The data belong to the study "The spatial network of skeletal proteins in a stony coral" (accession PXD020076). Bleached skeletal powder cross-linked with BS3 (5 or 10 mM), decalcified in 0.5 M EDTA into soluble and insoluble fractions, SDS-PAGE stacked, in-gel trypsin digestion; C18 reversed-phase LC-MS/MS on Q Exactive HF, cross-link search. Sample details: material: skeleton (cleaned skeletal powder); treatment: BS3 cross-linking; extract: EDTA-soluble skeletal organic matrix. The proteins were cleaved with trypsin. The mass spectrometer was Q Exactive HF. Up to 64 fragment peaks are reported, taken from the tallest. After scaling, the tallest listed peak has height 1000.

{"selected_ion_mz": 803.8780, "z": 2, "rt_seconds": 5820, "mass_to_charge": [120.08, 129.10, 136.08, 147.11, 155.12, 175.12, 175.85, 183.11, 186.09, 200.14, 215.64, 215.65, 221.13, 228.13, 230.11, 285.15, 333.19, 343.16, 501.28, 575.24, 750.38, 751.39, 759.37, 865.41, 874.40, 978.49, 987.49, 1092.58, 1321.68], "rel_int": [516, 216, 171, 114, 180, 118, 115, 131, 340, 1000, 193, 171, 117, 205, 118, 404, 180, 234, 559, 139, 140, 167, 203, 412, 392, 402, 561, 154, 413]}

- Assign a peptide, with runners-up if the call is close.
  NLDNYLDSGNPAWK
ID confidence: almost certain
Other candidates: nothing close

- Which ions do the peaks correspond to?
  129.10 [y1-H2O+], 136.08 [immonium Y], 147.11 [y1+], 200.14 [a2+], 228.13 [b2+], 333.19 [y2+], 343.16 [b3+], 501.28 [y4+], 759.37 [y7+], 874.40 [y8+], 987.49 [y9+]

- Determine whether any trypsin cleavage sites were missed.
  Zero missed sites.